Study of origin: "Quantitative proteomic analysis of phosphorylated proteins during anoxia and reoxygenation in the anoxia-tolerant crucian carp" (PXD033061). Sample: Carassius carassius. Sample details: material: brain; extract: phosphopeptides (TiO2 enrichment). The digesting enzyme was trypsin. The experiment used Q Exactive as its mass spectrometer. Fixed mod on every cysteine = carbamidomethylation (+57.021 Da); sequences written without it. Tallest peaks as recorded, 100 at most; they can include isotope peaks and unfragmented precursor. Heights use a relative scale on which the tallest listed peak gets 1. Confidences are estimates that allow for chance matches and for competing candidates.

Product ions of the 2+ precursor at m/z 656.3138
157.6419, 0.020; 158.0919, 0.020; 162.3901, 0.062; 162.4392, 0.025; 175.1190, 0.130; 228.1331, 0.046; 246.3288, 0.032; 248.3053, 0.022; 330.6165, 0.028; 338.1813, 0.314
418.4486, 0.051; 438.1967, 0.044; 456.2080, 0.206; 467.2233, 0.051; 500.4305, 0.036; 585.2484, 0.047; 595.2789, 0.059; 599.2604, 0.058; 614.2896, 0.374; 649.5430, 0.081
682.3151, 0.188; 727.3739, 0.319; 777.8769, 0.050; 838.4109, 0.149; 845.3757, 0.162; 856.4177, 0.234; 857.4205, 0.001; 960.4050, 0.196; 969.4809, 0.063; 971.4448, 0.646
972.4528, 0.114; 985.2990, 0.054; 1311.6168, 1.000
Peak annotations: {"175.1190": "y(1) +R", "338.1813": "y(2) +Y", "467.2233": "y(3) +E", "614.2896": "y(4) +F", "727.3739": "y(5) +L", "856.4177": "y(6) +E", "971.4448": "y(7) +D", "456.2080": "b(4)", "585.2484": "b(5) +E", "158.0919": "y(1)-17", "838.4109": "y(6)-18", "438.1967": "b(4)-18", "1311.6168": "parent", "857.4205": "y(6) isotope", "972.4528": "y(7) isotope"}
Putative peptide: (pyro)-QTKDELFEYR (99%)
PTMs: cyclisation to pyroglutamate on the N-terminus
Formula: C59H86N14O20
Explained intensity: 75%
Bonds covered: 7 of 9
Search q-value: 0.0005
Source protein: Low molecular weight neuronal intermediate filament (neff1, A0A6P6MXY0)
Residues: 308-317
Order not shown by the fragments: Q1-K3